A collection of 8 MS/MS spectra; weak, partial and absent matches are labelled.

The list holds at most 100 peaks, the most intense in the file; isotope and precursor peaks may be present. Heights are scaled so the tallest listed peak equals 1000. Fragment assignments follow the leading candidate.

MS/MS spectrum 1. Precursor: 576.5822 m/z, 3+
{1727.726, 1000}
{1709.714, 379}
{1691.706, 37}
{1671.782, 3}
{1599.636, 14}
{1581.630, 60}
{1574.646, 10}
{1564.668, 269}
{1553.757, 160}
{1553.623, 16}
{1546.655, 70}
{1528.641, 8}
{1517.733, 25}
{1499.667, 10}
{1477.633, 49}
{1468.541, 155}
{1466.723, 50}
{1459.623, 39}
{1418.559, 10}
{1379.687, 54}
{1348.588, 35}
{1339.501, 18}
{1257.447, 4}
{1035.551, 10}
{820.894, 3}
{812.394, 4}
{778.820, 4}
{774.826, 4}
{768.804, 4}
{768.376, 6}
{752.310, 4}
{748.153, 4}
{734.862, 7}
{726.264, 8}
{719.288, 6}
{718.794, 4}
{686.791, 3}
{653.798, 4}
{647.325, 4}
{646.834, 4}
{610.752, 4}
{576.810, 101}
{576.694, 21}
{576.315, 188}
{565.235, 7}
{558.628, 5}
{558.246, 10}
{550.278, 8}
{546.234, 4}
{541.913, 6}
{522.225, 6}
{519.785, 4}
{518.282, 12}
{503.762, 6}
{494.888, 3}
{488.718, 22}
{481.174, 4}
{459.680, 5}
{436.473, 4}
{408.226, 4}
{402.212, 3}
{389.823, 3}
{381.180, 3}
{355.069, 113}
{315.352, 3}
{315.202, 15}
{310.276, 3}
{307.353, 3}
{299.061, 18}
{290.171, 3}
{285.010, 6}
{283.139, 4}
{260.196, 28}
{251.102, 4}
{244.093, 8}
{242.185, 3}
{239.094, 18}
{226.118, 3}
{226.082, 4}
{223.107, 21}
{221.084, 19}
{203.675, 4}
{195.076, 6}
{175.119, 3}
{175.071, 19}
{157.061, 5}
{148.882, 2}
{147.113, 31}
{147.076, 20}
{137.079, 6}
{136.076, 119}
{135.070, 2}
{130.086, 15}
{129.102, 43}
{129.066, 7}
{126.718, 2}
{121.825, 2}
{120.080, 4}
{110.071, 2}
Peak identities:
y1 +K 147.11
y2 +I 260.20
y4 +EE 518.28
y7++ +KYE(ca) 488.72
y8++ +D 546.23
y9++ +E 610.75
y10 +K 1348.59
y11 +E 1477.63
y12 +S 1564.67
y12+++ 522.23
b2 +YS 251.10
b6 752.31
b10 1339.50
b11 +E 1468.54
b12 +I 1581.63
y1-H2O 129.10
y1-NH3 130.09
y2-H2O 242.19
y11-H2O 1459.62
y12-H2O 1546.66
b11-NH3++ 726.26
a2 223.11
a12 1553.62
precursor 1727.73
Imm-Y 136.08
Imm-Y iso1 137.08
Likeliest peptide: YSEKEDKYEEEIK and a calcium ion in place of two protons (+37.947 Da), position not fixed by the fragments
Reliability: 0.90
Source protein: Tropomyosin alpha-4 chain (TPM4, P67936) | Protein positions: 178-190

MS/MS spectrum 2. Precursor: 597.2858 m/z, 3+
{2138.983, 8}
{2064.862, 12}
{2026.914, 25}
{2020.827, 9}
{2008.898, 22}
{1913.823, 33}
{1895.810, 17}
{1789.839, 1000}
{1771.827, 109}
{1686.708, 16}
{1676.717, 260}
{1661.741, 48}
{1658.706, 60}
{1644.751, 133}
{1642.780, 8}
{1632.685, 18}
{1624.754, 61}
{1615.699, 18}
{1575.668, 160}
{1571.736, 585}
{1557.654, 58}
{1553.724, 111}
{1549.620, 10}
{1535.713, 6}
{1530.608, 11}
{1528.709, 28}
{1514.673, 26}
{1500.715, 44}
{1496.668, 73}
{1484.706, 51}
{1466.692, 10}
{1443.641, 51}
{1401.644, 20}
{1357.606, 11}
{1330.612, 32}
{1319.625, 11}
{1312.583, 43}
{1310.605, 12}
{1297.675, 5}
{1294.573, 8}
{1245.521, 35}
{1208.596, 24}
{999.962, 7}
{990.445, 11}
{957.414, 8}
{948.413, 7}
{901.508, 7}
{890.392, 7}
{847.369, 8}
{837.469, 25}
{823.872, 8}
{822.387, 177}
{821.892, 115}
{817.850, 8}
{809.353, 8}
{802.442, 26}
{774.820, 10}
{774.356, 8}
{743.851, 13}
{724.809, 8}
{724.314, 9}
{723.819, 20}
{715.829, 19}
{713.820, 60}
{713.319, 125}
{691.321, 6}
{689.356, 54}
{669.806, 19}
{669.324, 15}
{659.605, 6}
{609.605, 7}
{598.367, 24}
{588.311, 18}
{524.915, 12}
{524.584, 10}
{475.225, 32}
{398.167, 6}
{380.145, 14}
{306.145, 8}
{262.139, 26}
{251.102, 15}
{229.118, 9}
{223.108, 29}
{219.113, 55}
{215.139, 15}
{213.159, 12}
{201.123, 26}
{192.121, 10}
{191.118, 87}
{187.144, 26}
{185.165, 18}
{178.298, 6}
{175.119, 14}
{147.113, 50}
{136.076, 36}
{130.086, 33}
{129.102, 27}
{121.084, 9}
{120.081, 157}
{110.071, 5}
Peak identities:
y1 +K 147.11
y2 +D 262.14
y13++ 669.32
y14 +F 1484.71
y15 +S 1571.74
y15+++ 524.58
y16 +A 1642.78
y16++ 821.89
b2 +FA 219.11
b3 +S 306.15
b12 1245.52
b15 +IAV 1528.71
y1-H2O 129.10
y1-NH3 130.09
y13-H2O 1319.63
y14-H2O 1466.69
y15-H2O 1553.72
y16-H2O 1624.75
a2 191.12
a15 1500.72
precursor 1789.84
Imm-F 120.08
Imm-F iso1 121.08
a2 iso1 192.12
y15+++ iso1 524.92
y16++ iso1 822.39
Likeliest peptide: FASFEAQGALANIAVDK plus a calcium ion in place of two protons (+37.947 Da), site not determined
Reliability: 0.40
Lower-ranked matches: something else [0.60]

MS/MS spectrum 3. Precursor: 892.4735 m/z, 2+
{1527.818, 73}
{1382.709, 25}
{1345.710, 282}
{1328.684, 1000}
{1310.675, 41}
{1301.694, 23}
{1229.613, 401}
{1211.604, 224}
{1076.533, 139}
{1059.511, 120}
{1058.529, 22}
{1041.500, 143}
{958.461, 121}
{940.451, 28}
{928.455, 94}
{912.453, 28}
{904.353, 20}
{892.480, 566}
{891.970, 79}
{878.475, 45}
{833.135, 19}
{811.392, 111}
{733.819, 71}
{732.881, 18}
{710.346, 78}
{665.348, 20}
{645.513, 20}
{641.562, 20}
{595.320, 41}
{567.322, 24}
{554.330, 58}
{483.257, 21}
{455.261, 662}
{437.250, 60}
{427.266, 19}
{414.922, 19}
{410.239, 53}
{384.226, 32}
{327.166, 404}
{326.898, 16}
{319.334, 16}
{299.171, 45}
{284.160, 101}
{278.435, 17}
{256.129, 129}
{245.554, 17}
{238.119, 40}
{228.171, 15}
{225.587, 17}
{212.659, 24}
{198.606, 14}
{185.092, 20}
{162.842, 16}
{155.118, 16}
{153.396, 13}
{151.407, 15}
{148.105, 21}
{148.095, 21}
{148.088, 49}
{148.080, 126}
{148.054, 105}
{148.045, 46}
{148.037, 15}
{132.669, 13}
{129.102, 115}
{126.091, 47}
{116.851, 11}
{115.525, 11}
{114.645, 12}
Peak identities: none made
Likeliest peptide: not identified

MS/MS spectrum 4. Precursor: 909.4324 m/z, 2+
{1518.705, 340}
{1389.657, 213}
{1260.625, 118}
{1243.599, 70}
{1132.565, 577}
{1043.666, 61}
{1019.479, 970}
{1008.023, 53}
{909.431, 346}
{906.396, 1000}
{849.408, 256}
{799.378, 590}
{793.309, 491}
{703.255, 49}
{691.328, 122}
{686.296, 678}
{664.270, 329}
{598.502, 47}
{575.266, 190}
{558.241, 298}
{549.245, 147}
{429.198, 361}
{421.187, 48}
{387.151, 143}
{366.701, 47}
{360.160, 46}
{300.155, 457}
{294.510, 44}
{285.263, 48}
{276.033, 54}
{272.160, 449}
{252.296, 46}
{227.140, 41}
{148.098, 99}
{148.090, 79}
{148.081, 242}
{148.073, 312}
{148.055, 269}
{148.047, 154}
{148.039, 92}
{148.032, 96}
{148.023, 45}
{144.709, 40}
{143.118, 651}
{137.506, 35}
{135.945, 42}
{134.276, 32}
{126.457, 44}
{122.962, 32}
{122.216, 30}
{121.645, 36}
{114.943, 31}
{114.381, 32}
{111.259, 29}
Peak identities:
y3 +NC(cam)K 421.19
y4 +Q 549.25
y5 +D 664.27
y6 +E 793.31
y7 +L 906.40
y8 +I 1019.48
y9 +I 1132.57
y10 +Q 1260.63
y11 +E 1389.66
y12 +E 1518.71
b2 +(cam)-LE 300.16
b3 +E 429.20
b4 +E 558.24
b5 +Q 686.30
b6 +I 799.38
y10-NH3 1243.60
a1 143.12
a2 272.16
precursor++ 909.43
int(EEQ) 387.15
Likeliest peptide: (cam)-LEEEQIILEDQNC(cam)K
Reliability: 0.70
Lower-ranked matches: something else [0.30]

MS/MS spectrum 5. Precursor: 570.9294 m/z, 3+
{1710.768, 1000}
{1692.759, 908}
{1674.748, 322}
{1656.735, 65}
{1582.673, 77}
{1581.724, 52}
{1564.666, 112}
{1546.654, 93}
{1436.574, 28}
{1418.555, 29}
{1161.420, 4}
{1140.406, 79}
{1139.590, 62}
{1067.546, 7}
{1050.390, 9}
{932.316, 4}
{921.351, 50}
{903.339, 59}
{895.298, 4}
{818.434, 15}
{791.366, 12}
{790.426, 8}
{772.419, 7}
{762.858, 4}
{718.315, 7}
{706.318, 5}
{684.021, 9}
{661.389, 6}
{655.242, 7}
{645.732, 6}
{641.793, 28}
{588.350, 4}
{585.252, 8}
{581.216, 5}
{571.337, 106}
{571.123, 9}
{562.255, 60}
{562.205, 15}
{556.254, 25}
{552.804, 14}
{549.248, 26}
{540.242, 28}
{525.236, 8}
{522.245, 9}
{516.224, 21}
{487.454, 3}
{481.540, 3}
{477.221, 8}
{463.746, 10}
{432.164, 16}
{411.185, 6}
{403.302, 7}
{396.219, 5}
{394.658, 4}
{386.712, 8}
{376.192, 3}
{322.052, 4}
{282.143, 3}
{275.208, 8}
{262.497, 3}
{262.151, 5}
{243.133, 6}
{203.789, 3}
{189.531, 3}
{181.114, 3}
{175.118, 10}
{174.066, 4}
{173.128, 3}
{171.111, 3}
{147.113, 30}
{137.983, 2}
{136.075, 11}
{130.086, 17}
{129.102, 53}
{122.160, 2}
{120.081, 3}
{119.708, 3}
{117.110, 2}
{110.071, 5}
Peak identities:
y1 +K 147.11
y2 +K 275.21
y3 +K 403.30
y5 +EE 661.39
y6 +E 790.43
y9++ +PE(ca)D 585.25
y10++ +L 641.79
y11++ +E 706.32
y12++ +L 762.86
y13 +G 1581.72
y13++ 791.37
b8 921.35
b9 +E 1050.39
b12 +EEK 1436.57
b13 +K 1564.67
y1-H2O 129.10
y1-NH3 130.09
y6-H2O 772.42
y6-H2O++ 386.71
b3-H2O 282.14
b4-H2O 411.19
b8-H2O 903.34
b10-H2O 1161.42
b12-H2O 1418.56
b13-H2O 1546.65
precursor 1710.77
Likeliest peptide: EGLELPEDEEEKKK with a calcium ion in place of two protons (+37.947 Da) (unlocalised)
Reliability: 0.40
Lower-ranked matches: something else [0.60]

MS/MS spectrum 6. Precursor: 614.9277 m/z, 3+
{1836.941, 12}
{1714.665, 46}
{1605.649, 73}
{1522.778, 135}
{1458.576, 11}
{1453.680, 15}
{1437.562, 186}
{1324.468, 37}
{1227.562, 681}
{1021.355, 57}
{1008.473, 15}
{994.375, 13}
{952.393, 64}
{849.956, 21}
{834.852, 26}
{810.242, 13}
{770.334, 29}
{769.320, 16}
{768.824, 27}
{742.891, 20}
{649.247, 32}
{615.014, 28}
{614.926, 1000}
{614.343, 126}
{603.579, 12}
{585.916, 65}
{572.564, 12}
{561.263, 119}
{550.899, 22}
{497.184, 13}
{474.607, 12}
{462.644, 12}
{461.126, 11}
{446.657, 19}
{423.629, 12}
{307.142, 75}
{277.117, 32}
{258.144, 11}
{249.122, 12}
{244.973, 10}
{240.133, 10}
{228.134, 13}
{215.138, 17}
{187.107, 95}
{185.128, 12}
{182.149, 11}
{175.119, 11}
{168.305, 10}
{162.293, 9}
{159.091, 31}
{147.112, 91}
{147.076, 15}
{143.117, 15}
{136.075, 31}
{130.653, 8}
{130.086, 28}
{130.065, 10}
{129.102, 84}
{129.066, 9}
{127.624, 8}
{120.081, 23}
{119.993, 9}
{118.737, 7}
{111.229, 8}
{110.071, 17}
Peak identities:
y1 +K 147.11
y2 +C(cam) 307.14
y9 1008.47
y13++ 770.33
y14++ +E 834.85
y15+++ +S 585.92
b8++ 446.66
b9 +E 1021.36
b12 +TAM 1324.47
b13 +L 1437.56
b14++ +V 768.82
y1-H2O 129.10
y1-NH3 130.09
a2 147.08
precursor+++ 614.93
Imm-H 110.07
b14++ iso1 769.32
Likeliest peptide: SSEHINEGETAMLVC(cam)K and a calcium ion in place of two protons (+37.947 Da), position not fixed by the fragments
Reliability: 0.90
Source protein: Basigin (BSG, P35613) | Protein positions: 228-243

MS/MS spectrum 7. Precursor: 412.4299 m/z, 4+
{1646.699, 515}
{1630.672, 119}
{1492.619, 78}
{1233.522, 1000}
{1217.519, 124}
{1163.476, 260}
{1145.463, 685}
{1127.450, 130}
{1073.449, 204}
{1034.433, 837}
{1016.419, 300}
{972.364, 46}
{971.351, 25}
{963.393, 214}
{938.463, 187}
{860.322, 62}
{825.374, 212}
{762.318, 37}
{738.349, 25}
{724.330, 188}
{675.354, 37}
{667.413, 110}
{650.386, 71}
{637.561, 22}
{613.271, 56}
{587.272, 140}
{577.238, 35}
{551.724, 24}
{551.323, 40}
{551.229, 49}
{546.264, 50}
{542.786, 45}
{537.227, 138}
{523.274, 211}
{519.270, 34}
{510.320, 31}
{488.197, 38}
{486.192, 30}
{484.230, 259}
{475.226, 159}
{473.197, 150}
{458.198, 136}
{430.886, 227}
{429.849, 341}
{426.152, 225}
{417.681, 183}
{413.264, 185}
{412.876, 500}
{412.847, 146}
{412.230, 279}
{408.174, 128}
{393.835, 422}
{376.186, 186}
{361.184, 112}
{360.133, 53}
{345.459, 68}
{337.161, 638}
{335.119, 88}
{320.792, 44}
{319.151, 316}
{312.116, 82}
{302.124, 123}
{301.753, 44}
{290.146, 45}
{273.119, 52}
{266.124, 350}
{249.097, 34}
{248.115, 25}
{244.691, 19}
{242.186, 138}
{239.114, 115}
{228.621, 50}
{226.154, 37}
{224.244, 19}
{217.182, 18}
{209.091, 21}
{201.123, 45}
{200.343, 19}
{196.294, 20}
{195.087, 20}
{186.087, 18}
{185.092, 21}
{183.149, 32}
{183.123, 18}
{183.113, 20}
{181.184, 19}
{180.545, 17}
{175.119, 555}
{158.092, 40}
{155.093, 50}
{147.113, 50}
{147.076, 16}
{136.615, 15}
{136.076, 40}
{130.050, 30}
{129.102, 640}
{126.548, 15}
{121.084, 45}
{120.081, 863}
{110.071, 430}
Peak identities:
y1 +R 175.12
y2 +D 290.15
y3 +A 361.18
y4 +N 475.23
y5 +A 546.26
y8 +E(ca)LH 963.39
y9 +A 1034.43
y10 +E 1163.48
b2 +HQ 266.12
b3 +A 337.16
b4 +F 484.23
b5 +E 613.27
b7++ +AE(ca) 426.15
b9++ +LH 551.23
y1-NH3 158.09
y2-NH3 273.12
y4-NH3 458.20
y8-H2O++ 473.20
y9-H2O 1016.42
y10-H2O 1145.46
y13-NH3 1492.62
b2-H2O 248.12
b2-NH3 249.10
b3-H2O 319.15
precursor-NH3++++ 408.17
precursor 1646.70
int(AN) 186.09
Imm-H 110.07
Imm-F 120.08
Imm-F iso1 121.08
Likeliest peptide: HQAFEAELHANADR, carrying a calcium ion in place of two protons (+37.947 Da) at an undetermined site
Reliability: 0.90
Source protein: Spectrin alpha chain, non-erythrocytic 1 (SPTAN1, Q13813) | Protein positions: 1592-1605

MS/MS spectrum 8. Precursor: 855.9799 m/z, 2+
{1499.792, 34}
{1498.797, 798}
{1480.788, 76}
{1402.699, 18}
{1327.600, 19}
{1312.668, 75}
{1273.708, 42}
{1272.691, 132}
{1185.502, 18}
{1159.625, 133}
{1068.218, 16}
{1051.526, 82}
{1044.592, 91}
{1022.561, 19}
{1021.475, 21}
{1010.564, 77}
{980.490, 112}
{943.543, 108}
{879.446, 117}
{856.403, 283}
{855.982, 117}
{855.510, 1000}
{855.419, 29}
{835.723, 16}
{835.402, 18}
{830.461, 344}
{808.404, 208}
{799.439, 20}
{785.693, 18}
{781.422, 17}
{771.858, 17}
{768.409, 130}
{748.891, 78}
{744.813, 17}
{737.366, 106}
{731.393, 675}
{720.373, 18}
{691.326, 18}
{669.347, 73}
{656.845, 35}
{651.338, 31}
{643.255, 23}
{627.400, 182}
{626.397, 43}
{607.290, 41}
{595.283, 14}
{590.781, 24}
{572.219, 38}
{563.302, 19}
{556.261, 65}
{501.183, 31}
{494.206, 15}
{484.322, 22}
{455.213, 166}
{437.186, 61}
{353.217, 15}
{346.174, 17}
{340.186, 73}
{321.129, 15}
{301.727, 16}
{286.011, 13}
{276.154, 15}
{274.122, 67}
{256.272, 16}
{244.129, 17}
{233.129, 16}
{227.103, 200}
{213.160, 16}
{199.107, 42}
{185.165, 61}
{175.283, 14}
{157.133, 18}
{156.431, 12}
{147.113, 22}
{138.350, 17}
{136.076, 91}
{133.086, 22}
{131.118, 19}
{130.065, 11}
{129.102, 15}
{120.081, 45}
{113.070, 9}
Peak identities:
y1 +K 147.11
y6 731.39
y7 +V 830.46
y8 +I 943.54
y9 +T 1044.59
y10 +D 1159.63
y11 +L 1272.69
y13 +PE 1498.80
y14++ +V 799.44
b2 +LV 213.16
b7 768.41
y1-H2O 129.10
y13-H2O 1480.79
a2 185.17
precursor++ 855.98
int(PE-CO) 199.11
int(PE) 227.10
int(PEL) 340.19
int(PELD) 455.21
int(PELDT) 556.26
int(PELDTI) 669.35
y13 iso1 1499.79
Likeliest peptide: LVPELDTIVPLE(cam)STK
Reliability: 0.70
Lower-ranked matches: something else [0.30]

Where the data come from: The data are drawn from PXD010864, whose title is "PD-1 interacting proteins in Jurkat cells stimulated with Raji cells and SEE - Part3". Organism: Homo sapiens. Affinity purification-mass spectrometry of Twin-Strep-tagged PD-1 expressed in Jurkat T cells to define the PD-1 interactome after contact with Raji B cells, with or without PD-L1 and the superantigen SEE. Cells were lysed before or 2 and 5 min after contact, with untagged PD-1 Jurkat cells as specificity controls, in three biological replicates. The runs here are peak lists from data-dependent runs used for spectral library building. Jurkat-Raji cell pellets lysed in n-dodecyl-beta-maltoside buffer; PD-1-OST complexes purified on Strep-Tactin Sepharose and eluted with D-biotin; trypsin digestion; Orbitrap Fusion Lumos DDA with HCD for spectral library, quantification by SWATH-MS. Enzyme: trypsin. Acquisition was done on Orbitrap Fusion Lumos. The software merged each recognised isotope cluster into one peak at charge 1.